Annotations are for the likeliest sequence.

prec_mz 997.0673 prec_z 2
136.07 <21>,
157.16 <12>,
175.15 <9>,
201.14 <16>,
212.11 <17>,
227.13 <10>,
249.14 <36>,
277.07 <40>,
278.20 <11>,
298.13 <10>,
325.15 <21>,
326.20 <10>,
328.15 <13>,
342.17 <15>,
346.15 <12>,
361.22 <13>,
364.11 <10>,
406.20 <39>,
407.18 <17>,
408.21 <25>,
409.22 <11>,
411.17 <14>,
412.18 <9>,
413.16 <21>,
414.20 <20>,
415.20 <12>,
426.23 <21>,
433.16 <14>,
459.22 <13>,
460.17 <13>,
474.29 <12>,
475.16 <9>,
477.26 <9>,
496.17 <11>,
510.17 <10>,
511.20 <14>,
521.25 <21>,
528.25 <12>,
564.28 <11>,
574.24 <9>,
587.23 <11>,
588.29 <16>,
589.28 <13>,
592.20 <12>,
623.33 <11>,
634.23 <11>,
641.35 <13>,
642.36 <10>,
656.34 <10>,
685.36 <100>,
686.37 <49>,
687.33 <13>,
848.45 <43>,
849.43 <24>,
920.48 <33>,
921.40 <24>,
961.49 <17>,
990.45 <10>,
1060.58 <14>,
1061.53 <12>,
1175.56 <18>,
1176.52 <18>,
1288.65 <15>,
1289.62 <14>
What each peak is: 249.14 = a2; 277.07 = b2; 361.22 = y3; 406.20 = b3; 474.29 = y4; 477.26 = a4; 564.28 = a5; 574.24 = b5-18; 588.29 = y5; 592.20 = b5; 685.36 = y6; 686.37 = y6 13C; 848.45 = y7; 849.43 = y7 13C; 961.49 = y8; 1060.58 = y9; 1175.56 = y10; 1288.65 = y11; 1289.62 = y11 13C
Candidates:
- YLEVSLLDVLYPNLTIK - 99%
Mods: none | Chemical formula: C95H153N19O27 | Monoisotopic mass: 1992.1183 Da | Precursor mass error: +0.9 ppm | Intensity explained: 43% | Bond coverage: 12 of 16 | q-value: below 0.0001 | Precursor neutral mass: 1992.120 Da | Order not fixed by the main ion series: Y1-L2, V4-S5, T15-K17

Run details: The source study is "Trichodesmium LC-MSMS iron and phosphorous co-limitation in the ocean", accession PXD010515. organism=Trichodesmium erythraeum IMS101. Digest: trypsin. Instrument | Orbitrap Fusion. Fragments were measured at unit resolution, so match them within 0.5 m/z.